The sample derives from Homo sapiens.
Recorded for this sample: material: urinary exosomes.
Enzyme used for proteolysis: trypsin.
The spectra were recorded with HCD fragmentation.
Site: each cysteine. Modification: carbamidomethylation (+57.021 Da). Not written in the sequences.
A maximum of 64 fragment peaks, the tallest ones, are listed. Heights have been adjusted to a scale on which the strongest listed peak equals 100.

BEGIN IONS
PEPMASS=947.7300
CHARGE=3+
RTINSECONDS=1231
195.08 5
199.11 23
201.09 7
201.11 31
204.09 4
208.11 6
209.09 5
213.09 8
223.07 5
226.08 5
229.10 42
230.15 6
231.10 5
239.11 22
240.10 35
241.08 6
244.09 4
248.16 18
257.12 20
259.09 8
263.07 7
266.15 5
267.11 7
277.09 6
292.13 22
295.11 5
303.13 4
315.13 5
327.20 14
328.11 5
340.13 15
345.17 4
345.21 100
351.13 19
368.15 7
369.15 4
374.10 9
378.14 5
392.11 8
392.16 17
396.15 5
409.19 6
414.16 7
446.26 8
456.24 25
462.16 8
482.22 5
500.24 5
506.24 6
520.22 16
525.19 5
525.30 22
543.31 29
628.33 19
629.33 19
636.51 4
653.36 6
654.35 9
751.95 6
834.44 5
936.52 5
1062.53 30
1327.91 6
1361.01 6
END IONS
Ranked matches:
1. GSGTEEANEDM[Oxidation]EEQQQPMYQPTPTK: 0.90
Modifications: oxidation on M11 | Intensity explained: 39% | Cleavages seen: 7 of 24 | From protein: Large neutral amino acids transporter small subunit 2 (SLC7A8, Q9UHI5) | Neutral mass: 2840.168 Da
Assigned peaks: {"y2-H2O": 230.15, "y2": 248.16, "b4": 303.13, "internal-EAN": 315.13, "y3-H2O": 327.20, "y3": 345.21, "internal-EDM[Oxidation]-H2O": 374.10, "internal-EDM[Oxidation]": 392.11, "internal-PMY": 392.16, "b5-H2O": 414.16, "y4": 446.26, "internal-QPMY": 520.22, "y5-H2O": 525.30, "y5": 543.31, "y6-H2O": 653.36, "y6-NH3": 654.35, "y7": 834.44, "y9": 1062.53}